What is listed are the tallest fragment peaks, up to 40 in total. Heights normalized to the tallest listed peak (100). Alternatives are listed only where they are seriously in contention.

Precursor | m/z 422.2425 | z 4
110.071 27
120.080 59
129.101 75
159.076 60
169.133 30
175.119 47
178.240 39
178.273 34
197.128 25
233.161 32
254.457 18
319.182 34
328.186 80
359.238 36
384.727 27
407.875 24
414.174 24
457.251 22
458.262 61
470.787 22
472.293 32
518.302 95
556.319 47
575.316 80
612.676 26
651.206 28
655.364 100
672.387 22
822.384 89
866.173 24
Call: DAIKFPVFIHSQKR, 90%
Mods: none
Elemental formula: C79H124N22O19
Theoretical neutral mass: 1684.9413 Da
Error: -0.2 ppm
Share of listed intensity explained: 61%
Cleavages seen: 6 of 13
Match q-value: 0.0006
Observed mass: 1684.941 Da
Peak identities:
110.071 27 (imm. H)
120.080 59 (imm. F)
129.101 75 (?)
159.076 60 (a2)
169.133 30 (int. PV-CO)
175.119 47 (y1)
178.240 39 (?)
178.273 34 (?)
197.128 25 (int. PV)
233.161 32 (?)
254.457 18 (?)
319.182 34 (y5-H2O^2+)
328.186 80 (y5^2+)
359.238 36 (?)
384.727 27 (y6^2+)
407.875 24 (?)
414.174 24 (?)
457.251 22 (?)
458.262 61 (y7^2+)
470.787 22 (?)
472.293 32 (int. KFPV)
518.302 95 (y4)
556.319 47 (y9^2+)
575.316 80 (b5)
612.676 26 (?)
651.206 28 (?)
655.364 100 (y5)
672.387 22 (?)
822.384 89 (?)
866.173 24 (?)

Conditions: Proteolytic enzyme: trypsin. The data were collected using HCD fragmentation.